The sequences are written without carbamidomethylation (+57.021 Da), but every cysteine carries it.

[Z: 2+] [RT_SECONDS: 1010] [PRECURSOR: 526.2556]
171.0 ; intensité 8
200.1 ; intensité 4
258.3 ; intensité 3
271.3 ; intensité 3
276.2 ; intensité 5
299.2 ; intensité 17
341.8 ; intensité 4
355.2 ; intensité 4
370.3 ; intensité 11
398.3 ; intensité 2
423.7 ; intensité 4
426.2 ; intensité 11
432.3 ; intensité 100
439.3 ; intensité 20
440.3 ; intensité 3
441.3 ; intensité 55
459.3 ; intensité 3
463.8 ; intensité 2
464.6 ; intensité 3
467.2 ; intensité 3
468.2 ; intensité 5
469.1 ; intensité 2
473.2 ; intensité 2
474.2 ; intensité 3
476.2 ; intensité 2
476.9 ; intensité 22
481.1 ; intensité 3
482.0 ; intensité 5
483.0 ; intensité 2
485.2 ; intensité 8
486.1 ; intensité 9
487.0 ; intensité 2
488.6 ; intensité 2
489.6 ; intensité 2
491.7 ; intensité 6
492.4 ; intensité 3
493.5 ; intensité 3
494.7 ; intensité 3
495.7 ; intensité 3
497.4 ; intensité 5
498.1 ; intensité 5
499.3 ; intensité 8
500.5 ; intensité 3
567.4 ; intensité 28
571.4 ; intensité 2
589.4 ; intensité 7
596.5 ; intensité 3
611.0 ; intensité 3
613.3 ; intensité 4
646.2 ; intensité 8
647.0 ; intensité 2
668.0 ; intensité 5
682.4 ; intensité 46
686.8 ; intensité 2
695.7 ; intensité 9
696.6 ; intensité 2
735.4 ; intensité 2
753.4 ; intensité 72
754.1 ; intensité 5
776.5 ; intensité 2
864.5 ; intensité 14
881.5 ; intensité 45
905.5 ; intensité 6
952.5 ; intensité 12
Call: VAQADGAYEK (99%)
Monoisotopic mass: 1050.4982 Da
Precursor mass error: -1.5 ppm
Precursor neutral mass: 1050.497 Da
Order taken from the database: G6-A7
Peaks accounted for: 432.3: y(8)-H2O++, 753.4: y(7), 441.3: y(8)++, 682.4: y(6), 881.5: y(8), 567.4: y(5), 476.9: y(9)++, 439.3: y(3), 299.2: b(3), 864.5: y(8)-NH3, 952.5: y(9), 370.3: b(4), 485.2: b(5), 905.5: b(9), 276.2: y(2), 613.3: b(7), 440.3: y(3) 13C, 467.2: b(5)-H2O, 271.3: a(3), 492.4: y(4)-H2O, 258.3: y(2)-H2O, 776.5: b(8), 735.4: y(7)-H2O

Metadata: Cleaved with trypsin. Fragment tolerance: 0.5 m/z.